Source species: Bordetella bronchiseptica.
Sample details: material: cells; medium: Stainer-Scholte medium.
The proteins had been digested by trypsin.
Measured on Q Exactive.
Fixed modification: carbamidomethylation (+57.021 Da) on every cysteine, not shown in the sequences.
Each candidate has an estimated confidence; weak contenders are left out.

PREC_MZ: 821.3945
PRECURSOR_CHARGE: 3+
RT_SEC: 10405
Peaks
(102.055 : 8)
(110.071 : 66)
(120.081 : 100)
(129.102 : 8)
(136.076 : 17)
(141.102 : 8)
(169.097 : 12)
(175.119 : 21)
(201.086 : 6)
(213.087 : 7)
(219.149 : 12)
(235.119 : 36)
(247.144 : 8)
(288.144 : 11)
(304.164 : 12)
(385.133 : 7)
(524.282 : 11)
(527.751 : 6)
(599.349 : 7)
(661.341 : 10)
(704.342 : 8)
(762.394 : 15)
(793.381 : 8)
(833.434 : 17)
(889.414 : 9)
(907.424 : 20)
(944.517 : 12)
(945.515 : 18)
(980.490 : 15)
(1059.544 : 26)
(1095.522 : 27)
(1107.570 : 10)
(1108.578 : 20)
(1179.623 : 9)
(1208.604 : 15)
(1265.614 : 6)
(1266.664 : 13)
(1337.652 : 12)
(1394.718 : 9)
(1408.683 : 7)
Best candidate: HPAIDSTANFAEIDFATHSYVR
Probability: 99%
Formula: C110H160N30O35
Theoretical neutral mass: 2461.1662 Da
Organism: Bordetella bronchiseptica
Order not fixed by the main ion series: H1-P2, A3-A8, S19-V21
Peak labels:
120.081  F immonium
110.071  H immonium
235.119  b_2
1095.522  y_9
175.119  y_1
907.424  b_9
833.434  y_7
136.076  Y immonium
980.490  y_8
762.394  y_6
1208.604  y_10
1337.652  y_11
169.097  internal-PA
288.144  b_3-H2O
524.282  y_4
661.341  y_5
889.414  b_9-H2O
793.381  b_8
141.102  internal-PA-CO
102.055  E immonium
704.342  b_7-H2O
1408.683  y_12
527.751  b_10^2
201.086  internal-AE